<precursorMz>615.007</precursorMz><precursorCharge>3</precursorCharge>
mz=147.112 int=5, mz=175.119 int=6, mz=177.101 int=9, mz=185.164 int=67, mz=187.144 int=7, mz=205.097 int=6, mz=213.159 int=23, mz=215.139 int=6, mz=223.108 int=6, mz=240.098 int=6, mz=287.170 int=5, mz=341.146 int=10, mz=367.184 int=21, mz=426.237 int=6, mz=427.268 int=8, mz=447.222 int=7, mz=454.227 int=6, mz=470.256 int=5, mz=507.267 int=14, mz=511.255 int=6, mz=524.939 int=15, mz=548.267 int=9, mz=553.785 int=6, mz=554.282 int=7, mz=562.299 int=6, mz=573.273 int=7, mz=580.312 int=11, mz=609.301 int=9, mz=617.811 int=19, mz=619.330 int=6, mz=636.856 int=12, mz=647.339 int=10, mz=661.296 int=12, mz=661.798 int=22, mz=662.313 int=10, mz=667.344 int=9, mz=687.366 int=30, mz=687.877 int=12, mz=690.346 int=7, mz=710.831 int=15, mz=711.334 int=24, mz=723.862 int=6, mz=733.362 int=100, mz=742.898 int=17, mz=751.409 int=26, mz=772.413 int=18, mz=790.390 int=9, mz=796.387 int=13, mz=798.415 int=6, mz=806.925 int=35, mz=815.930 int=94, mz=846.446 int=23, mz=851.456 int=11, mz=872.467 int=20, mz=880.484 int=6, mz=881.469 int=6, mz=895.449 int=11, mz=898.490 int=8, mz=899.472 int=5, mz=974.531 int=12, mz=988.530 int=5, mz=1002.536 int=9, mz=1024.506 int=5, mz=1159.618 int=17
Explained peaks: y6 (733.362); y14^2 (815.930); a2 (185.164); y14-H2O^2 (806.925); y13^2 (751.409); b2 (213.159); y7 (846.446); y6^2 (367.184); y15^2 (872.467); y10 (1159.618); y13-NH3^2 (742.898); y4 (507.267); y8 (974.531); y11^2 (636.856); y10^2 (580.312); b8-H2O (851.456); internal-GF-CO (177.101); internal-IGQK (427.268); internal-TI-CO (187.144); b5-NH3 (554.282); internal-GF (205.097); internal-TI (215.139); y1 (175.119); b4 (470.256)
Leading candidate: VIEQTIGQKLPEGFQR
How sure: 99%
Alternative assignments: none
Mods: none
Formula: C82H135N23O25
Monoisotopic mass: 1841.9999 Da
Backbone bonds with an ion: 11 of 15
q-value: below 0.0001
Residues the ladder does not order: G7-Q8, P11-E12, G13-Q15

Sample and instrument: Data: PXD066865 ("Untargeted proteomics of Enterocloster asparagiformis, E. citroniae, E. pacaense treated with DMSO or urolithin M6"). Recorded for this sample: material: cell lysate; treatment: vehicle (DMSO); time: 4 h. The protease here was trypsin. Acquired on Orbitrap Fusion.